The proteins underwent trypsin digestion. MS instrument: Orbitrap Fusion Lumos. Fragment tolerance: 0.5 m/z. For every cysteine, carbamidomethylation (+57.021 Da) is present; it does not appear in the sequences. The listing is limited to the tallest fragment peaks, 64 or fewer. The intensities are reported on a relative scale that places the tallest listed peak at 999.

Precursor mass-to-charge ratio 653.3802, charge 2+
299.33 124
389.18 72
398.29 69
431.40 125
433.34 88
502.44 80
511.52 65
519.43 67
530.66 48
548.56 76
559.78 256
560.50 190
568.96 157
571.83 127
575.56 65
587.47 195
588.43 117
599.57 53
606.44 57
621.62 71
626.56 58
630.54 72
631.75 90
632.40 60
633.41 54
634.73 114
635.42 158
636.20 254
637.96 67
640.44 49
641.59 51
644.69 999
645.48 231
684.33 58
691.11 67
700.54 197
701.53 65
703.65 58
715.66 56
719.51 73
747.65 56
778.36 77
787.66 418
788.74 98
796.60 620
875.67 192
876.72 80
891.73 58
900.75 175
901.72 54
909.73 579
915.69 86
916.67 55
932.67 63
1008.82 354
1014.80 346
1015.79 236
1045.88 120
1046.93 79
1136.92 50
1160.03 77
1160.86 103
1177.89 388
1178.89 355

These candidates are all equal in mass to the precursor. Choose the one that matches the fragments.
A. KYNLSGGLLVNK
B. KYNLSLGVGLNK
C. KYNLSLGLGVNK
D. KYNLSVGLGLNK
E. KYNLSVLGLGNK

B
Ion types: b and y; matched: 9 for A, 16 for B, 13 for C, 12 for D and 11 for E.

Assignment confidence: very strong, 99%
Explained peaks: prec-H2O++ = 644.69 | y(8) = 787.66 | y(11) = 1177.89 | y(11) isotope = 1178.89 | y(10) = 1014.80 | y(10) isotope = 1015.79 | y(7) = 700.54 | y(6) = 587.47 | b(8) = 875.67 | y(9) = 900.75 | y(4) = 431.40 | b(10) = 1045.88 | y(11)-NH3 = 1160.86 | y(8) isotope = 788.74 | b(9)-NH3 = 915.69 | b(8) isotope = 876.72 | b(4)-NH3 = 502.44 | b(10) isotope = 1046.93 | b(6) = 719.51 | b(4) = 519.43 | b(9) = 932.67 | b(5) = 606.44 | b(9)-NH3 isotope = 916.67 | y(9) isotope = 901.72